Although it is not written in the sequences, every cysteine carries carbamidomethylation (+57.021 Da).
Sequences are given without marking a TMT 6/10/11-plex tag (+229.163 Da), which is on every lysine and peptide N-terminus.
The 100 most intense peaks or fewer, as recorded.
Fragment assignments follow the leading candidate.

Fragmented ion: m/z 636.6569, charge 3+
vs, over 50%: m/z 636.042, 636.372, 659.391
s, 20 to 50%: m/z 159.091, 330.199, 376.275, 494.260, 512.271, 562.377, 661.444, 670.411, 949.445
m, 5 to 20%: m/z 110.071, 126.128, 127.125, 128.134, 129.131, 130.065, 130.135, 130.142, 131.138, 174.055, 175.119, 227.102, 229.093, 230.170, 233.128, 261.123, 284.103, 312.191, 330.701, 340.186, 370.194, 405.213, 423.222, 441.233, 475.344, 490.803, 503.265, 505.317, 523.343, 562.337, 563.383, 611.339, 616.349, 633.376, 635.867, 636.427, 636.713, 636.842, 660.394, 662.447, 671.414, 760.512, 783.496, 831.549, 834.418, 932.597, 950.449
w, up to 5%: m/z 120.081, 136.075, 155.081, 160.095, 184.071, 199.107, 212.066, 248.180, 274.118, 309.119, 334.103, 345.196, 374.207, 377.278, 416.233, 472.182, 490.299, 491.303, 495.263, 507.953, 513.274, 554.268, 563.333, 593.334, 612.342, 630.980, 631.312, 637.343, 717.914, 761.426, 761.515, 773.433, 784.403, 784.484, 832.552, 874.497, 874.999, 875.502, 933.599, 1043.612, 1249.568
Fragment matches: 126.128: reporter | 127.125: reporter | 128.134: reporter | 129.131: reporter | 130.135: reporter | 130.142: reporter | 131.138: reporter | 159.091: imm W | 160.095: imm W M+1 | 230.170: whole tag | 330.199: y4++ | 330.701: y4++ M+1 | 345.196: b1 | 376.275: y1 | 377.278: y1 M+1 | 416.233: b2 | 503.265: b3 | 505.317: y2 | 562.337: y3 | 616.349: b4 | 630.980: prec-NH3+++ | 631.312: prec-NH3+++ M+1 | 659.391: y4 | 660.394: y4 M+1 | 773.433: y5 | 834.418: b5 | 949.445: b6 | 950.449: b6 M+1 | 1249.568: b8
Call: DASLW[Dioxidation]DWNPGEK
ID confidence: 90%
Elemental formula: C80[13C]8H128N18[15N]2O27
Calculated mass: 1906.9467 Da
Precursor error: +1.1 ppm
Explained intensity: 37%
Taxon: Oceanidesulfovibrio marinus

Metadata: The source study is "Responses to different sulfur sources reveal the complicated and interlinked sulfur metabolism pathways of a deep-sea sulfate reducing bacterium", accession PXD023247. The sample under study is from Oceanidesulfovibrio marinus. Recorded for this sample: run type: fraction series; strain: CS1; material: cells. Cleavage enzyme: trypsin. Mass spectrometer: Q Exactive Plus. Fragmentation method: HCD.